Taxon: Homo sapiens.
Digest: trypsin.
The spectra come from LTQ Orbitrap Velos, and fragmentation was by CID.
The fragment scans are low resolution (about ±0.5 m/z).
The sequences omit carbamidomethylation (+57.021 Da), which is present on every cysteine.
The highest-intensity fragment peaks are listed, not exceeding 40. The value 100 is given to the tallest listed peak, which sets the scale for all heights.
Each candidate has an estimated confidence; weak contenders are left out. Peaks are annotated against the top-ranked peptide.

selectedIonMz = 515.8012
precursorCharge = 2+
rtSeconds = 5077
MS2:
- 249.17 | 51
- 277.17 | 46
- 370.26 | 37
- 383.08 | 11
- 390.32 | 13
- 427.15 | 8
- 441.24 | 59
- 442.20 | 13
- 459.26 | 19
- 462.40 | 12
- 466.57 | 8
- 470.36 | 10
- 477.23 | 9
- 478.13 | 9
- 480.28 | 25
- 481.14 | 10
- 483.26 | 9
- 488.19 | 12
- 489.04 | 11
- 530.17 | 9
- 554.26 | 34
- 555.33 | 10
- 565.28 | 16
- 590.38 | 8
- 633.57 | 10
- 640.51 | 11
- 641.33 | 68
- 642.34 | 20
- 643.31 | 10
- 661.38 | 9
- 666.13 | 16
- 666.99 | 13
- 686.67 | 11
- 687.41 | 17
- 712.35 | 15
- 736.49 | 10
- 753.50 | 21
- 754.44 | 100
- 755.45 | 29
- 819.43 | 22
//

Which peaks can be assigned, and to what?
370.26	y3
441.24	y4
554.26	y5
641.33	y6
754.44	y7
277.17	b2
390.32	b3
477.23	b4
590.38	b5
661.38	b6
459.26	b4-H2O
249.17	a2
442.20	y4 isotope
555.33	y5 isotope
642.34	y6 isotope
755.45	y7 isotope

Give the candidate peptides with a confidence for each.
#1 YLLSLAGQR(+10.01) | confident, 99%

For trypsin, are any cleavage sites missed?
No missed sites.

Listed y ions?
y3, y4, y5, y6 and y7.